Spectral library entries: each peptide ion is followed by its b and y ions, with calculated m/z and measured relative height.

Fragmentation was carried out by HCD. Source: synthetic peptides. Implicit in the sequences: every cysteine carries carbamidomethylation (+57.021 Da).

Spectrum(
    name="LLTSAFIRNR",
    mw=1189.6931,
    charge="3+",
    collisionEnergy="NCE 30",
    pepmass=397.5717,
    mz=[175.12, 227.18, 289.16, 353.21, 388.73, 432.25, 482.77, 539.31],
    intensity=[6, 5, 2, 2, 4, 13, 100, 35],
    label=["y1", "b2", "y2", "y5^2+", "y6^2+", "y7^2+", "y8^2+", "y9^2+"]
)

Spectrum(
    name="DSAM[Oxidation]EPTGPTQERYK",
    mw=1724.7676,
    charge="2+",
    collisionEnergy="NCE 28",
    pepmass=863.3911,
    mz=[274.10, 421.14, 466.28, 550.18, 588.80, 653.33, 726.84, 762.36, 805.88, 921.48, 978.50, 1079.55, 1176.60, 1305.64],
    intensity=[8, 33, 8, 25, 50, 8, 17, 25, 50, 17, 25, 8, 100, 17],
    label=["b3", "b4", "y3", "b5", "y10^2+", "y11^2+", "y12^2+", "y13^2+", "y14^2+", "y7", "y8", "y9", "y10", "y11"]
)

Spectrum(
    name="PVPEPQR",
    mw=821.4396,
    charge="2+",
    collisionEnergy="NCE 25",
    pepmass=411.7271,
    mz=[175.12, 197.13, 313.67, 363.20, 400.23, 529.27, 626.33, 725.39],
    intensity=[3, 25, 35, 2, 15, 2, 100, 2],
    label=["y1", "b2", "y5^2+", "y6^2+", "y3", "y4", "y5", "y6"]
)

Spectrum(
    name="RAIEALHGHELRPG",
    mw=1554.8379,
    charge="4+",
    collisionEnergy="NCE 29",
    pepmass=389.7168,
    mz=[173.09, 228.15, 235.64, 301.49, 329.19, 339.19, 341.23, 354.69, 362.86, 372.20, 383.20, 396.23, 424.74, 442.28, 451.73, 461.92, 470.27, 508.28, 541.31, 543.79, 557.79, 571.32, 608.32, 654.39, 708.38, 765.40, 791.45, 848.47, 902.46],
    intensity=[13, 33, 2, 17, 15, 6, 57, 8, 6, 1, 22, 2, 3, 36, 100, 2, 51, 19, 38, 25, 3, 23, 9, 8, 15, 33, 2, 4, 3],
    label=["y2", "b2", "b4^2+", "y8^3+", "y3", "y9^3+", "b3", "y6^2+", "y10^3+", "b10^3+", "y7^2+", "b7^2+", "b8^2+", "y4", "y8^2+", "b12^3+", "b4", "y9^2+", "b5", "y10^2+", "b10^2+", "y5", "y11^2+", "b6", "y6", "y7", "b7", "b8", "y8"]
)

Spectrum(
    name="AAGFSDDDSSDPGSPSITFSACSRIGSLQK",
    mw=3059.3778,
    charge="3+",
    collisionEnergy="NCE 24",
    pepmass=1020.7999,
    mz=[147.11, 200.10, 275.17, 347.17, 434.20, 532.31, 549.23, 560.30, 603.82, 664.26, 677.35, 727.87, 779.28, 784.42, 827.93, 866.32, 876.46, 919.98, 953.35, 997.01, 1054.53, 1068.38, 1098.04, 1141.56, 1199.07, 1256.58, 1309.48, 1314.10, 1357.61, 1459.66],
    intensity=[1, 4, 2, 6, 3, 2, 4, 2, 4, 4, 5, 11, 6, 2, 1, 3, 33, 5, 1, 100, 18, 22, 18, 18, 12, 9, 5, 10, 22, 3],
    label=["y1", "b3", "y2", "b4", "b5", "y5", "b6", "y10^2+", "y11^2+", "b7", "y12^2+", "y13^2+", "b8", "y14^2+", "y15^2+", "b9", "y16^2+", "y17^2+", "b10", "y19^2+", "y20^2+", "b11", "y21^2+", "y22^2+", "y23^2+", "y24^2+", "b14", "y25^2+", "y26^2+", "y28^2+"]
)

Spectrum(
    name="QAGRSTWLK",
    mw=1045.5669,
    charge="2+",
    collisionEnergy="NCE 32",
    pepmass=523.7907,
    mz=[147.11, 200.10, 207.12, 260.20, 394.20, 413.23, 424.24, 446.28, 450.74, 459.76, 500.26, 601.31, 634.36, 787.38, 790.46, 847.48, 900.47, 918.52],
    intensity=[100, 4, 2, 37, 10, 3, 5, 5, 6, 5, 4, 20, 5, 68, 2, 16, 53, 17],
    label=["y1", "b2", "b4^2+", "y2", "b7^2+", "b4", "y7^2+", "y3", "b8^2+", "y8^2+", "b5", "b6", "y5", "b7", "y6", "y7", "b8", "y8"]
)

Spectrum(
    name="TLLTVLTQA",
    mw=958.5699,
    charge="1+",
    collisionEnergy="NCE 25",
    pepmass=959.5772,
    mz=[215.14, 218.11, 319.16, 328.22, 429.27, 432.25, 528.34, 531.31, 632.36, 641.42, 742.47, 870.53],
    intensity=[12, 21, 23, 14, 39, 25, 100, 12, 11, 70, 34, 25],
    label=["b2", "y2", "y3", "b3", "b4", "y4", "b5", "y5", "y6", "b6", "b7", "b8"]
)

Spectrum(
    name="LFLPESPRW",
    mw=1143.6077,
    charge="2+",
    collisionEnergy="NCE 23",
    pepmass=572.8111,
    mz=[261.16, 374.24, 386.19, 442.73, 458.25, 545.28, 674.33, 771.38, 884.46, 1031.53],
    intensity=[100, 38, 55, 52, 2, 3, 2, 64, 11, 1],
    label=["b2", "b3", "y6^2+", "y7^2+", "y3", "y4", "y5", "y6", "y7", "y8"]
)